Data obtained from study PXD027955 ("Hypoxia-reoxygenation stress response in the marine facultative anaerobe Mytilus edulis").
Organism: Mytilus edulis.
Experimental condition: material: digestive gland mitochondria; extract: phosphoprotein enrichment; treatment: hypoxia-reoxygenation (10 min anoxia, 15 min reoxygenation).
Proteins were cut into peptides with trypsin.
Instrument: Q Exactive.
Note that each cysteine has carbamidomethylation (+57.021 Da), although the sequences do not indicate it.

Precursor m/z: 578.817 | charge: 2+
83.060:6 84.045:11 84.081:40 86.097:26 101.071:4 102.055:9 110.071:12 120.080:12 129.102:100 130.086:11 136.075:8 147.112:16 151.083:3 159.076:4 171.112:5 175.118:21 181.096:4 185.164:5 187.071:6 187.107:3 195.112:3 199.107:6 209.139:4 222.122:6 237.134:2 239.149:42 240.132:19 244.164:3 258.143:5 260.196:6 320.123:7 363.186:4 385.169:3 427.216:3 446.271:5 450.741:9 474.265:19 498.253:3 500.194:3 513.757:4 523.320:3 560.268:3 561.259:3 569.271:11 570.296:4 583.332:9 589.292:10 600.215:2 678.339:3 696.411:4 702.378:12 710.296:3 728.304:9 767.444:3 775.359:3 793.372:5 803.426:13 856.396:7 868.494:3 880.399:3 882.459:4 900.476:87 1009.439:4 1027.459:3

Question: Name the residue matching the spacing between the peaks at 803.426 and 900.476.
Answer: Spacing 97.050 -> proline (P), residue mass 97.053.

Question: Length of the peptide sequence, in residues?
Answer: 10 residues in total.

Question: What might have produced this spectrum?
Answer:
* QKPTLDAIDR: almost certain, 99%

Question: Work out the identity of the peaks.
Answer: 84.045 = immonium Q-NH3; 84.081 = immonium K-NH3; 86.097 = immonium L/I; 101.071 = a1; 175.118 = y1; 239.149 = b2-H2O; 240.132 = b2-NH3; 427.216 = PTLD internal; 450.741 = y8++; 474.265 = y4; 498.253 = PTLDA internal; 589.292 = y5; 702.378 = y6; 803.426 = y7; 882.459 = y8-H2O; 900.476 = y8